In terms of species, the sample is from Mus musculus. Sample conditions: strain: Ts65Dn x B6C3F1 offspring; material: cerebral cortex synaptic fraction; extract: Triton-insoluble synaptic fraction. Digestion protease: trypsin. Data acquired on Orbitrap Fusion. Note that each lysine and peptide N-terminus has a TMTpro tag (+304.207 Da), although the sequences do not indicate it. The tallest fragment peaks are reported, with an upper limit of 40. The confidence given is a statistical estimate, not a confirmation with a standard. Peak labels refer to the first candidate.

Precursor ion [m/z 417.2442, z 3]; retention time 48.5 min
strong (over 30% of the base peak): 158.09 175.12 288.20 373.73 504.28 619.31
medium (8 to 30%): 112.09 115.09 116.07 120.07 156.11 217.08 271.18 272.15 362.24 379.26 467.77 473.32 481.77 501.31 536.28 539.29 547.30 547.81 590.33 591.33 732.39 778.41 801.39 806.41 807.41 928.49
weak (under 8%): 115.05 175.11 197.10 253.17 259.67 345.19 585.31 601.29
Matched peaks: immonium R-NH3 112.09, y1-NH3 158.09, y1 175.12, internal SE 217.08, b2^2+ 259.67, y2-NH3 271.18, y2 288.20, b1 362.24, b4^2+ 373.73, b6^2+ 481.77, b2-NH3 501.31, y4 504.28, y5-H2O 601.29, y5 619.31, y6 732.39
Proposed peptide: GRLDSELR
Conf.: 0.99
Close rivals: none
Mods: only the fixed ones
Elemental formula: C46[13C]7H93N15[15N]2O17
Precursor error: -0.3 ppm
Share of listed intensity explained: 63%
Measured neutral mass: 1248.711 Da
Order not shown by the fragments: S5-E6